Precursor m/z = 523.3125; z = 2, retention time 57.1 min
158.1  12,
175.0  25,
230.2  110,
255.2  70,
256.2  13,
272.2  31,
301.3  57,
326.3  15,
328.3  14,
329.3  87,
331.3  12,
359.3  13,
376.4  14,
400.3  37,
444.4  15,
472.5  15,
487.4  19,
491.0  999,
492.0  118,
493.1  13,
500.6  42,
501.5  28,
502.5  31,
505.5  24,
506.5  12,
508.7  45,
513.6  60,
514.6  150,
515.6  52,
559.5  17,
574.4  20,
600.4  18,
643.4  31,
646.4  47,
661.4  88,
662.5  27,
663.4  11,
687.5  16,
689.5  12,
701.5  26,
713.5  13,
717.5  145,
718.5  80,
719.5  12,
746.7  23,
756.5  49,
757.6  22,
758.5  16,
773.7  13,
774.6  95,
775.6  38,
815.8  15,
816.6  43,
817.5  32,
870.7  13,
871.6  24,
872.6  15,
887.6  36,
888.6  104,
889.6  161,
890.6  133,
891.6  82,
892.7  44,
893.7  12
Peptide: (+229.16)-VASSSLPR
Probability: 0.99
PTMs: a TMT 6/10/11-plex tag on the N-terminus | Chemical formula: C42[13C]4H81N12[15N]O14 | Calculated monoisotopic mass: 1044.6130 Da | Matched intensity: 31% | Bond coverage: 6 of 7 | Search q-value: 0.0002 | From protein: Uroporphyrinogen decarboxylase (hemE, P16891) | Position in protein: 2-9 | Organism: Synechococcus elongatus | Observed mass: 1044.610 Da | Stretches of unproven order: none
Peak identities:
175.0 → y1
272.2 → y2
646.4 → y6
717.5 → y7
329.3 → b1
400.3 → b2
574.4 → b4
661.4 → b5
774.6 → b6
871.6 → b7
255.2 → y2-NH3
643.4 → b5-H2O
756.5 → b6-H2O
301.3 → a1
514.6 → precursor-H2O^2
662.5 → b5 M+1
718.5 → y7 M+1
757.6 → b6-H2O M+1
775.6 → b6 M+1
872.6 → b7 M+1

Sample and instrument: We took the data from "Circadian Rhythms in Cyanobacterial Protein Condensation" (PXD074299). The sample comes from Synechococcus elongatus PCC 7942 = FACHB-805. Sample details: strain: PCC 7942; time: dusk; extract: insoluble pellet fraction. Digestion protease: trypsin. Spectra were acquired by CID fragmentation; the instrument was Orbitrap Fusion Lumos. Low-resolution MS/MS; allow 0.5 m/z on fragment masses.